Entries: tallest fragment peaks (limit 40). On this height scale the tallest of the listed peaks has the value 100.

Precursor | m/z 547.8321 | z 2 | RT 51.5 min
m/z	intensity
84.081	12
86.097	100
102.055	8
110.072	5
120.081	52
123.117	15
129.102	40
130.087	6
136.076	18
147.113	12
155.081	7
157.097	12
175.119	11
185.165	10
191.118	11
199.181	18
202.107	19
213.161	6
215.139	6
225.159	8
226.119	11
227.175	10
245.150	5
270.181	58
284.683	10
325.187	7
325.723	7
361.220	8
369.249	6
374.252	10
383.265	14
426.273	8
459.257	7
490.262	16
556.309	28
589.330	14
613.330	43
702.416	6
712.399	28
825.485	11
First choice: GVIIVGPPGTGK
Match confidence: 99%
Modified residues: none
Elemental formula: C50H87N13O14
Monoisotopic mass: 1093.6495 Da
Error: +0.1 ppm
Backbone bonds with an ion: 7 of 11
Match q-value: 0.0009
Taxon: Ectocarpus siliculosus
Neutral mass: 1093.650 Da
What each peak is:
- y1, 147.113
- y5, 459.257
- y6, 556.309
- y7, 613.330
- y8, 712.399
- y9, 825.485
- b2, 157.097
- b3, 270.181
- b4, 383.265
- y1-NH3, 130.087
- a2, 129.102
- int GP, 155.081
- int VI-CO, 185.165
- int II-CO, 199.181
- int VI, 213.161
- int II, 227.175
- imm. K-NH3, 84.081
- imm. L/I, 86.097
Looks chimeric with: KVPQVSTPTLVEVSR (3+, m/z 547.32): y1 175.119, y3 361.220, y4 490.262, y5 589.330, y6 702.416

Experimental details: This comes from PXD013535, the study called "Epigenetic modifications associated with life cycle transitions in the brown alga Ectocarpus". Organism(s): Ectocarpus siliculosus. Recorded for this sample: strain: Ec32; material: histones from isolated nuclei; extract: acid-extracted histones, SDS-PAGE gel band, protease digest. The proteins underwent trypsin digestion. Acquisition: HCD on Q Exactive HF-X.